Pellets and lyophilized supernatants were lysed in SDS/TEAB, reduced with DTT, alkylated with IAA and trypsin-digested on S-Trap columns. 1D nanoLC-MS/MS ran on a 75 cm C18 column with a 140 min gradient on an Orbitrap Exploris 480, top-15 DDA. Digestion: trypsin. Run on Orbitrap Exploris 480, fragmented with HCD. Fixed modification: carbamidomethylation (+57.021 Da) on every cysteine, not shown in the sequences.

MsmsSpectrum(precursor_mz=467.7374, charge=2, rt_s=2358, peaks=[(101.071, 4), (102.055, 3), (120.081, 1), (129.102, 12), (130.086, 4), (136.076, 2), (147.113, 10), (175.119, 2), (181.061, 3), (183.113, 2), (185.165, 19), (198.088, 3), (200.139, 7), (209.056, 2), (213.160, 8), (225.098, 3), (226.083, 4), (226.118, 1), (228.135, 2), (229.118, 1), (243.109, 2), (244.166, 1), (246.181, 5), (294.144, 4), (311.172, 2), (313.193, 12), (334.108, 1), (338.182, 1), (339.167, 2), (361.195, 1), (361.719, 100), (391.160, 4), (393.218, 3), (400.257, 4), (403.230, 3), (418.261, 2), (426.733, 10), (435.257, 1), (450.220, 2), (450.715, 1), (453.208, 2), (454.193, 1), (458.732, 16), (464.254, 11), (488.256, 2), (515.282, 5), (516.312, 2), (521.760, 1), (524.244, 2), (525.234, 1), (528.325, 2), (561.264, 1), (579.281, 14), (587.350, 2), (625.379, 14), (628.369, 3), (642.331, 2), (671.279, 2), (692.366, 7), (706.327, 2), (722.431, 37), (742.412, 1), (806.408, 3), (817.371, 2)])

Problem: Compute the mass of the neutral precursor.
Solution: Using (m/z − 1.00728) × 2, the mass is 933.460 Da.

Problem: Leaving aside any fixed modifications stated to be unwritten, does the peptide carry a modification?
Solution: Yes, the peptide bears oxidation on M6.

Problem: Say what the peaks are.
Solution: 147.113 (y1) | 246.181 (y2) | 393.218 (y3) | 464.254 (y4) | 579.281 (y5) | 692.366 (y6) | 806.408 (y7) | 243.109 (b2) | 129.102 (y1-H2O) | 130.086 (y1-NH3) | 400.257 (y4-CH4SO) | 515.282 (y5-CH4SO) | 628.369 (y6-CH4SO) | 742.412 (y7-CH4SO) | 225.098 (b2-H2O) | 226.083 (b2-NH3) | 338.182 (b3-H2O) | 339.167 (b3-NH3) | 453.208 (b4-H2O) | 454.193 (b4-NH3) | 524.244 (b5-H2O) | 525.234 (b5-NH3) | 671.279 (b6-H2O) | 101.071 (a1) | 458.732 (p-H2O²⁺) | 334.108 (DAM[Oxidation] internal)

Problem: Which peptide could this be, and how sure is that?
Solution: QNLDAM[Oxidation]VK
Match probability: 99%

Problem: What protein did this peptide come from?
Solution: Acyl-CoA dehydrogenase (FSA05_11705, A0A5C6KD94, Parabacteroides distasonis), residues 93 to 100 (not unique: other genes encoding it, 19).

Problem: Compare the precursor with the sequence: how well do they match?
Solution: Error +1.4 ppm vs. calculated m/z 467.7368.

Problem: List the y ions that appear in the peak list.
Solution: y1, y2, y3, y4, y5, y6 and y7.